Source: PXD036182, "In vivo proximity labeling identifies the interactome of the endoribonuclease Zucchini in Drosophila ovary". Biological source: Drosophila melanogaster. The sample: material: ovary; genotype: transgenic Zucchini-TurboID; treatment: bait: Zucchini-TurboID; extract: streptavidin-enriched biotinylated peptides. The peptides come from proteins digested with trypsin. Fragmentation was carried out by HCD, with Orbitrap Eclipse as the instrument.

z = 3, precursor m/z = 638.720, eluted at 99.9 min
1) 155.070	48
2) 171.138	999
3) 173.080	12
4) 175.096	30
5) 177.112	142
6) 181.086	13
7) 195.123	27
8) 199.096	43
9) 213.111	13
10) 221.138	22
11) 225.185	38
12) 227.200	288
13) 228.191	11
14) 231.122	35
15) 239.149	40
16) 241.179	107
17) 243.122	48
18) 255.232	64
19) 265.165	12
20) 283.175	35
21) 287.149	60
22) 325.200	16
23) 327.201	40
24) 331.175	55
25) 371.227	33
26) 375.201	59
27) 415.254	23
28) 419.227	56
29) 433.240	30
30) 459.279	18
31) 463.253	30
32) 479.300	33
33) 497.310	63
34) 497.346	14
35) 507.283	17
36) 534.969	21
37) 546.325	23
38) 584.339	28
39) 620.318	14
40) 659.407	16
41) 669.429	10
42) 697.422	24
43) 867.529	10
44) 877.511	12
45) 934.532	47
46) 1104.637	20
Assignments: {"433.240": "y4", "546.325": "y5", "584.339": "b6", "659.407": "y6", "669.429": "a7", "697.422": "b7", "867.529": "b9", "877.511": "y8", "934.532": "y9", "1104.637": "y11"}
Ranking:
#1 [+57.0215]-LVSGLGLLGIGAFLLAQSK - 40%
#2 something else - 60%